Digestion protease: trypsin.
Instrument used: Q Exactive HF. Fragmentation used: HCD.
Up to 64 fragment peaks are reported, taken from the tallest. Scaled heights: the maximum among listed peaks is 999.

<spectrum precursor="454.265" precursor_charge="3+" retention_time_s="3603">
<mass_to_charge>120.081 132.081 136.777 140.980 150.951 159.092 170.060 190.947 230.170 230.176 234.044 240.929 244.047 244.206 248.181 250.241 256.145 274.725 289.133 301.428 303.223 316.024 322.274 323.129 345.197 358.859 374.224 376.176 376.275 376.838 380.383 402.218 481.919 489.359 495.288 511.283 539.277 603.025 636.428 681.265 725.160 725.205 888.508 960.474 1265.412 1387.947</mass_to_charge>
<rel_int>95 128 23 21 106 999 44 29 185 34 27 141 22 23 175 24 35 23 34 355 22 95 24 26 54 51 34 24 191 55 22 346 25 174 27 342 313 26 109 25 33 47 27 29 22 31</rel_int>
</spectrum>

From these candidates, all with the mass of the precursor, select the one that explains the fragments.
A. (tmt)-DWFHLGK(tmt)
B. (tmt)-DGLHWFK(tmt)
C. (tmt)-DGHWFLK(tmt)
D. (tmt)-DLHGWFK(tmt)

The answer is C, (tmt)-DGHWFLK(tmt).

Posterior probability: 98%
Fragment annotation:
120.08,Imm-F
159.09,Imm-W
230.17,cleaved tag
345.20,b1
374.22,a2
376.28,y1
402.22,b2
489.36,y2
511.28,a3
539.28,b3
636.43,y3